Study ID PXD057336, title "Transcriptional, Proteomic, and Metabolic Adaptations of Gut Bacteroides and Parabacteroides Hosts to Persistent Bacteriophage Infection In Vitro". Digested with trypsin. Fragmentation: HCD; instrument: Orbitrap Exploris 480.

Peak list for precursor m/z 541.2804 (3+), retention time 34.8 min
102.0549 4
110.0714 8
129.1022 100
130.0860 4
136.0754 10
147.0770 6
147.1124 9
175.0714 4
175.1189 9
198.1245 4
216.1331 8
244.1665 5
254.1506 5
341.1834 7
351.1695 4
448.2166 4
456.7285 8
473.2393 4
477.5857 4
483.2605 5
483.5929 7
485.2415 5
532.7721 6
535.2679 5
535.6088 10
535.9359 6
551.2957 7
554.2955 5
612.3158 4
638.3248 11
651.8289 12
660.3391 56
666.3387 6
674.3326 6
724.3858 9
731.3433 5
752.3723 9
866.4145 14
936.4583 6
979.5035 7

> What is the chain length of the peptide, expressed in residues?
A total of 14 residues.

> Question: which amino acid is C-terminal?
Arginine (R)

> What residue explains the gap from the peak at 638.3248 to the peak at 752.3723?
With a residue mass of 114.0429, asparagine (N) matches the gap of 114.0475.

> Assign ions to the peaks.
ion	m/z
y(1)	175.1189
y(4)	551.2957
y(5)	638.3248
y(6)	752.3723
y(7)	866.4145
y(8)	979.5035
y(9)²⁺	554.2955
y(11)²⁺	660.3391
y(12)²⁺	724.3858
y(12)³⁺	483.2605
b(2)	175.0714
y(11)-NH3²⁺	651.8289
a(2)	147.0770
p-NH3³⁺	535.6088
int(SK-H2O)	198.1245
int(SK)	216.1331
int(KPD)	341.1834
imm Y	136.0754
y(12)³⁺ M+1	483.5929

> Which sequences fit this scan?
SSKPDKLNNSNYVR (near certain)